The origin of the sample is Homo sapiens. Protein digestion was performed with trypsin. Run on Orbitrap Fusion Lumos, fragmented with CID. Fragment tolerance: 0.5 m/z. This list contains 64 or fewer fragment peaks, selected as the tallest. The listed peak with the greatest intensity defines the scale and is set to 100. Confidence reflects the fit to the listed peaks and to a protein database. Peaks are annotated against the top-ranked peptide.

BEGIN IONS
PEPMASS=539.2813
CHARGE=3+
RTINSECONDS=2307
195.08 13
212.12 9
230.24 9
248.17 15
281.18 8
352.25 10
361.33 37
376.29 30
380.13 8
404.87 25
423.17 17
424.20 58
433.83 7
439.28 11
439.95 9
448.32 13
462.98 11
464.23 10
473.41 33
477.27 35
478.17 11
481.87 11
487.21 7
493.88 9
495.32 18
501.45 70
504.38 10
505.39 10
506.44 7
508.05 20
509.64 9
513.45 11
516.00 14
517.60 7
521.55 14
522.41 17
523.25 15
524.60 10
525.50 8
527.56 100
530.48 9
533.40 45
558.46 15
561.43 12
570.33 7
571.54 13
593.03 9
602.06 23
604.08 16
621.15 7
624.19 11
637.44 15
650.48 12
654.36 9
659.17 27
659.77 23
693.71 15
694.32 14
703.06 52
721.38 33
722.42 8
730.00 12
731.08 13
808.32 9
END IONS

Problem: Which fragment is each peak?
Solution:
ion	m/z
y1	376.29
y2	477.27
y3	624.19
y4	721.38
y4(2+)	361.33
y6(2+)	473.41
y8(2+)	558.46
y9(2+)	602.06
y11(2+)	703.06
y12(3+)	501.45
b2	212.12
b9(2+)	448.32
b11(2+)	570.33
b12(2+)	621.15
b2-NH3	195.08
b3-H2O	281.18
b8(2+) or y5(2+)	404.87
b8 or y5	808.32
precursor-H2O(3+)	533.40
y2+i	478.17
y4+i	722.42

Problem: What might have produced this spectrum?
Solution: NPSDSAVHSPFTK[+229.1629]
Confidence: near certain

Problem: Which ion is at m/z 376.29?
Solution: The ion at m/z 376.29 is y1, corresponding to the last residue (K), charge 1+.

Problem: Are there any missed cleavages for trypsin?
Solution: Count: 0.